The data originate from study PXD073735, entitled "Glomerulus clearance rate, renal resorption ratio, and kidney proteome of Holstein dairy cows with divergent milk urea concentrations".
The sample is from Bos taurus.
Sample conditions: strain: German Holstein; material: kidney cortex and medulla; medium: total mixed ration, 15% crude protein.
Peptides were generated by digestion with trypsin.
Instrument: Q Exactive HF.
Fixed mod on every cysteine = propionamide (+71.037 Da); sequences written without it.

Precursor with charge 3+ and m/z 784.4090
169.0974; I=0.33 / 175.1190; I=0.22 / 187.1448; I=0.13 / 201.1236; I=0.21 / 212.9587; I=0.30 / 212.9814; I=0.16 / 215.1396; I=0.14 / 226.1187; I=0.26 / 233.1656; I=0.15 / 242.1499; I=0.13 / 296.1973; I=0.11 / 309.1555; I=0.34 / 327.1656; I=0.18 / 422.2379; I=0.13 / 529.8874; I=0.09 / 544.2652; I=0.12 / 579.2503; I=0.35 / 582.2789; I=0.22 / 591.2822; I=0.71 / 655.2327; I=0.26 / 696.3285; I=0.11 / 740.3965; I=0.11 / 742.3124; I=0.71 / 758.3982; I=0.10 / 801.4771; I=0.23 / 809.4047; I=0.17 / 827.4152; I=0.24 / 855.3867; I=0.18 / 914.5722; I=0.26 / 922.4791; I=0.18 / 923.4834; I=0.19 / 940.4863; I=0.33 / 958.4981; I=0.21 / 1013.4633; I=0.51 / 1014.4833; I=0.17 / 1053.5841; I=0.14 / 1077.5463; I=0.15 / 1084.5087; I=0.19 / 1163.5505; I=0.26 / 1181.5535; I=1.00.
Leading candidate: LSLTLDDSLLVPAGTLYGW(+31.99)ER
P(correct): 85%
PTMs: dioxidation on W19 | Chemical formula: C106H167N25O35 | Monoisotopic mass: 2350.2056 Da | Precursor error: -0.2 ppm | Protein match: 3-hydroxyanthranilate 3,4-dioxygenase (HAAO, Q0VCA8) | Species: Bos taurus | Observed mass: 2350.205 Da | Order taken from the database: L1-S2, L3-D7, S8-L9, L10-V11, G14-T15, G18-E20
Assigned peaks:
m/z 175.1190: y1
m/z 579.2503: y4
m/z 742.3124: y5
m/z 855.3867: y6
m/z 1013.4633: y8
m/z 1084.5087: y9
m/z 1181.5535: y10
m/z 591.2822: y10(2+)
m/z 201.1236: b2
m/z 758.3982: b7
m/z 958.4981: b9
m/z 1163.5505: y10-18
m/z 582.2789: y10-18(2+)
m/z 296.1973: b3-18
m/z 827.4152: b8-18
m/z 940.4863: b9-18
m/z 1053.5841: b10-18
m/z 169.0974: int PA
m/z 187.1448: int LT-28
m/z 215.1396: int LT
m/z 226.1187: int PAG
m/z 327.1656: int PAGT